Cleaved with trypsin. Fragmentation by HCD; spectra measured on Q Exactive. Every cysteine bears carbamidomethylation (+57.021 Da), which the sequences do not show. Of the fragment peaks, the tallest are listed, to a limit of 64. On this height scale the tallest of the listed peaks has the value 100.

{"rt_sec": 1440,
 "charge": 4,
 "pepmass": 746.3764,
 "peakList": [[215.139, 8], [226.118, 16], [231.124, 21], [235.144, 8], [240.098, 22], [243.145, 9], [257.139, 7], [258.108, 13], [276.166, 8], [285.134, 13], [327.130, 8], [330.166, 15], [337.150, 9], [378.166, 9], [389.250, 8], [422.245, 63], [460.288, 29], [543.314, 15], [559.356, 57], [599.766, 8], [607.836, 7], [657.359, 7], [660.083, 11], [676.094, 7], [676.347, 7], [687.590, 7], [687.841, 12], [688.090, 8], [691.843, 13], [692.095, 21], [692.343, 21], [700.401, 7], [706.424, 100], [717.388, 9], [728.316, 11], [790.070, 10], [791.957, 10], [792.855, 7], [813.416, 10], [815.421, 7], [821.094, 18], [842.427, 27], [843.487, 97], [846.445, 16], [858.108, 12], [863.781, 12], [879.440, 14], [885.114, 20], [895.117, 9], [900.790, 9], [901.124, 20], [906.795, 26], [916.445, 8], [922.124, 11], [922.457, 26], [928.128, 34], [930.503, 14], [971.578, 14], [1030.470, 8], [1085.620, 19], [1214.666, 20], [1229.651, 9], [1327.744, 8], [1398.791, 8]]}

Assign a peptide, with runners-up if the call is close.
SIEQSANM[+15.9949]HRDDALAIENKHFVALTR (99%)

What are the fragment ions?
y6 (706.424); y7 (843.487); y7^2+ (422.245); y5 (559.356); y24^3+ (928.128); y4 (460.288); y22^3+ (842.427); int. EQ-H2O (240.098); y10 (1214.666); y23^3+ (885.114); y9 (1085.620); b3 (330.166); y9^2+ (543.314); y8 (971.578); int. HF (285.134); int. EQ (258.108); y14^2+ (791.957); y21^3+ (813.416); int. NK (243.145); int. LT (215.139); y3 (389.250); y12 (1398.791); y2 (276.166); y11 (1327.744); int. HF-CO (257.139); y10^2+ (607.836); b14^2+ (792.855)
Another precursor seems to contribute: VYDALNVVDAKER (2+, m/z 746.39): b3 (378.166); y6 (717.388); y8 (930.503); y11 (1229.651)